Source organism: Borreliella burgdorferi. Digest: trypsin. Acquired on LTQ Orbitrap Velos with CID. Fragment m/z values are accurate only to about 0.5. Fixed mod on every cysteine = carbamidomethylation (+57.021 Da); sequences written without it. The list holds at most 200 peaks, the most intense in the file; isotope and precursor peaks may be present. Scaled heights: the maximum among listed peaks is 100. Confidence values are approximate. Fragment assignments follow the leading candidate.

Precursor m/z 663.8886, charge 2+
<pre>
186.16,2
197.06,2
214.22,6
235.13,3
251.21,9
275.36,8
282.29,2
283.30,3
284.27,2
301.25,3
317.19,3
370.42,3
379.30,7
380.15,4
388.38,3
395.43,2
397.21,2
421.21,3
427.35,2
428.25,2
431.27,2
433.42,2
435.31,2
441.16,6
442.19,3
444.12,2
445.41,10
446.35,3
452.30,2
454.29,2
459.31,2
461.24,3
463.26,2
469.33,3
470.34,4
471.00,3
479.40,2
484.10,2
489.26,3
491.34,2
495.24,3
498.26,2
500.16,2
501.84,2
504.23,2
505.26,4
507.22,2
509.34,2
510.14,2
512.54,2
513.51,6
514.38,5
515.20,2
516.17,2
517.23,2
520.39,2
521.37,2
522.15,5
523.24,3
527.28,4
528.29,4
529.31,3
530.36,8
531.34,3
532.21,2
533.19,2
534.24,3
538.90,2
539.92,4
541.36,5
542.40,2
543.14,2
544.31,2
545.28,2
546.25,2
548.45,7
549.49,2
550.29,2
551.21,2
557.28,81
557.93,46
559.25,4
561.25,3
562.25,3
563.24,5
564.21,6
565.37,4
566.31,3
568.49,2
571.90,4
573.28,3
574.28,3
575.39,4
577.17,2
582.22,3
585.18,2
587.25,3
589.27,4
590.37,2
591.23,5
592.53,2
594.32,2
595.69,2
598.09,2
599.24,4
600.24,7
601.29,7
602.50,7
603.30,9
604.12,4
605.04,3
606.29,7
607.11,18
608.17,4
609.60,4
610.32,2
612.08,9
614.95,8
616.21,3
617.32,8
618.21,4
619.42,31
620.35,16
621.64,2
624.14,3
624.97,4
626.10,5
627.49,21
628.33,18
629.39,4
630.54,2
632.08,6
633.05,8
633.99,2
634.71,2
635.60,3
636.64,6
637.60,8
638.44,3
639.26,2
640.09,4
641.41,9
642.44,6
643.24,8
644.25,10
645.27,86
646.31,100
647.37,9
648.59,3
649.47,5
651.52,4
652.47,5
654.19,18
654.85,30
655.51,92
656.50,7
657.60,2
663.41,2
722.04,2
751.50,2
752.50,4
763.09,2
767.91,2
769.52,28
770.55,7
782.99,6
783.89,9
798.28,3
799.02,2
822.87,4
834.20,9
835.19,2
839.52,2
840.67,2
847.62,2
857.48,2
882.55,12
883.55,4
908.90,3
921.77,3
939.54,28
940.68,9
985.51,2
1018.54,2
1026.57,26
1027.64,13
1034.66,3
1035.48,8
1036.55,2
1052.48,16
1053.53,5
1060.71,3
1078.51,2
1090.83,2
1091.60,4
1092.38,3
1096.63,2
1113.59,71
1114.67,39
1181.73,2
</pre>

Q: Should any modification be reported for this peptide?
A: No modifications to list.

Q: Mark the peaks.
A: 445.41 y4, 655.51 y6 +PI, 1026.57 y10, 1113.59 y11 +S, 557.28 y11++, 607.11 y12++ +V, 214.22 b2 +NV, 301.25 b3 +S, 1052.48 b11, 197.06 b2-NH3, 654.19 b7-H2O, 644.25 a7, 769.52 y7 or b8, 882.55 y8 or b9, 939.54 b10 or y9, 654.85 precursor-H2O++, 446.35 y4 M+1, 656.50 y6 M+1, 1027.64 y10 M+1, 1053.53 b11 M+1, 1114.67 y11 M+1

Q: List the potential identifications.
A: NVSSGINPIGIKK
Confidence in the match: 99%

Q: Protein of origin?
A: Chaperonin GroEL (groEL, P0C923), residues 105 to 117.

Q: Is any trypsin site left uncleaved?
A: Missed sites: 1, after K12.